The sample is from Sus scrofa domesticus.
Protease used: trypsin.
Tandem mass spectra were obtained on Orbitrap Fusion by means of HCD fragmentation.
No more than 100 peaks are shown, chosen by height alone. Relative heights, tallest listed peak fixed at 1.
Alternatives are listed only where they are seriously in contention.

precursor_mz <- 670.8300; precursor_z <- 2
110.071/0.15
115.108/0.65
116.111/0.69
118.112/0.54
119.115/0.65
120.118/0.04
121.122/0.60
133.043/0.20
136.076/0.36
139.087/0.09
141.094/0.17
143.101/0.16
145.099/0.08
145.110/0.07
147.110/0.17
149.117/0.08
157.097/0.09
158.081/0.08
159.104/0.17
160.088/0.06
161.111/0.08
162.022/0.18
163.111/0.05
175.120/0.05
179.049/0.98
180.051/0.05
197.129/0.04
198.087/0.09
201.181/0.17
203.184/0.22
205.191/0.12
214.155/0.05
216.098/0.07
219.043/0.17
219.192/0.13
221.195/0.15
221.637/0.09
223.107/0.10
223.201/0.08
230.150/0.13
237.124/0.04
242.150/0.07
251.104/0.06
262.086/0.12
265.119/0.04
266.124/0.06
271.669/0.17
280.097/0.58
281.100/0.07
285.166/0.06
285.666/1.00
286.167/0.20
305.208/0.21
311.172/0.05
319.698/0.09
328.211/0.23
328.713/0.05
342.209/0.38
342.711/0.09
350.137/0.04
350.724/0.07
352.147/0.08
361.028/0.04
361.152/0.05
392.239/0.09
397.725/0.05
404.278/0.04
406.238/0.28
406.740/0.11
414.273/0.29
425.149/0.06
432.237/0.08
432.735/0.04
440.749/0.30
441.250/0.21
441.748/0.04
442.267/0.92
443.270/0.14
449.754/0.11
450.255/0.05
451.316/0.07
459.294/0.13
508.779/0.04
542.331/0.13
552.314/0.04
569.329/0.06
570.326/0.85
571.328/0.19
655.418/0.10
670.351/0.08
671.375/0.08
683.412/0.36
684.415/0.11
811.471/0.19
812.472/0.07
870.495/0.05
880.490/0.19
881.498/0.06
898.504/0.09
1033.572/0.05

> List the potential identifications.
{"[+304.2054]-HQIQSYTC[+57.0215]": 0.99}

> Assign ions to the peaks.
{"179.049": "y1", "442.267": "b1", "570.326": "b2", "116.111": "tag reporter", "119.115": "tag reporter", "115.108": "tag reporter", "121.122": "tag reporter", "280.097": "y2", "118.112": "tag reporter", "683.412": "b3", "136.076": "imm. Y", "440.749": "b5-H2O^2+", "414.273": "a1", "406.238": "b4^2+", "441.250": "b5-H2O^2+ M+1", "133.043": "imm. C(cam)", "880.490": "b5-H2O", "571.328": "b2 M+1", "811.471": "b4", "110.071": "imm. H", "443.270": "b1 M+1", "542.331": "a2", "262.086": "y2-H2O", "406.740": "b4^2+ M+1", "684.415": "b3 M+1", "449.754": "b5^2+", "655.418": "a3", "223.107": "int SY-CO", "198.087": "int QS-H2O", "898.504": "b5", "352.147": "int SYT", "281.100": "y2 M+1", "216.098": "int QS", "812.472": "b4 M+1", "242.150": "int QI", "881.498": "b5-H2O M+1", "425.149": "y3-H2O", "251.104": "int SY", "450.255": "b5^2+ M+1", "180.051": "y1 M+1", "397.725": "b4-NH3^2+", "214.155": "int QI-CO", "265.119": "int YT", "120.118": "tag reporter", "237.124": "int YT-CO", "552.314": "b2-H2O", "441.748": "b5-H2O^2+ M+2"}

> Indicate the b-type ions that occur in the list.
b1, b2, b3, b4 and b5.